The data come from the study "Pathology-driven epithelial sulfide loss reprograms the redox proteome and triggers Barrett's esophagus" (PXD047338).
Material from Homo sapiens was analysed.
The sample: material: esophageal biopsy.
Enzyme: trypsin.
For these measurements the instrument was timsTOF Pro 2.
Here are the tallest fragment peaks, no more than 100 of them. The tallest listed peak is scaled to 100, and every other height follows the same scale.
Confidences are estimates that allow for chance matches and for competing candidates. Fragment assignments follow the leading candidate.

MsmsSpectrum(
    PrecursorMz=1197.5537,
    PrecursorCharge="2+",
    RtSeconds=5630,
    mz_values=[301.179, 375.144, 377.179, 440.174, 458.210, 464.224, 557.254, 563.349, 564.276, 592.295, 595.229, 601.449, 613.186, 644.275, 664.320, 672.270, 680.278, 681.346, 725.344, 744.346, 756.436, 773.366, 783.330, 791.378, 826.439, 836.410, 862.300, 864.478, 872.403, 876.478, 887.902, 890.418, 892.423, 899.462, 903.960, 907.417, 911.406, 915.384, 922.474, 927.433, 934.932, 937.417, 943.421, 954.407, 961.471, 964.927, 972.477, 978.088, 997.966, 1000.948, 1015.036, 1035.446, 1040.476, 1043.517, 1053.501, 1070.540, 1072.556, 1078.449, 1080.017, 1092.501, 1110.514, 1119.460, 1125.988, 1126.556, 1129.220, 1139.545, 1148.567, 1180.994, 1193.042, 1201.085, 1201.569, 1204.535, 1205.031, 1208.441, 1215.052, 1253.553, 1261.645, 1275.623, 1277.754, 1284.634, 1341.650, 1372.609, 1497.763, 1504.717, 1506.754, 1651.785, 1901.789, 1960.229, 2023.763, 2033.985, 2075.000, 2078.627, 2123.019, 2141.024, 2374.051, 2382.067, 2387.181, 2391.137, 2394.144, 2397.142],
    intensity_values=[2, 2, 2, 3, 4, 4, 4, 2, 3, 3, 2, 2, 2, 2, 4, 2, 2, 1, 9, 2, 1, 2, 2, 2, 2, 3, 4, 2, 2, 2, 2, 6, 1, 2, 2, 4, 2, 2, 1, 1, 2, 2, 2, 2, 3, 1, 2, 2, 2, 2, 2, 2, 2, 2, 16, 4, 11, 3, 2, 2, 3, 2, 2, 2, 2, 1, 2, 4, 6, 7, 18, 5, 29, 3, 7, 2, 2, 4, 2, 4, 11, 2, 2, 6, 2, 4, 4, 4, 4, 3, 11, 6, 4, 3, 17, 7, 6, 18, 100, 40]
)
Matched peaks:
mz,ion
377.18,y3+
440.17,b5-H2O+
557.25,b6+
644.28,b7+
664.32,y6+
725.34,b8-H2O+
744.35,y14-NH3++
872.40,b9-H2O+
890.42,b9+
1072.56,y10+
1092.50,b11-H2O+
1110.51,b11+
1284.63,y12+
1341.65,y13+
1504.72,y14+
1651.79,y15+
2033.99,y19-H2O+
2123.02,y20+
2394.14,precursor+
Possible identities:
1) EAAADVSVFYGPDPPTITVSSDR (high)
Formula: C105H160N26O38; Bonds covered: 10 of 22; Neutral mass: 2393.093 Da; Residues whose order the peaks leave open: E1-A3, A4-V6, P12-D13, P14-I17, T18-S20, S21-R23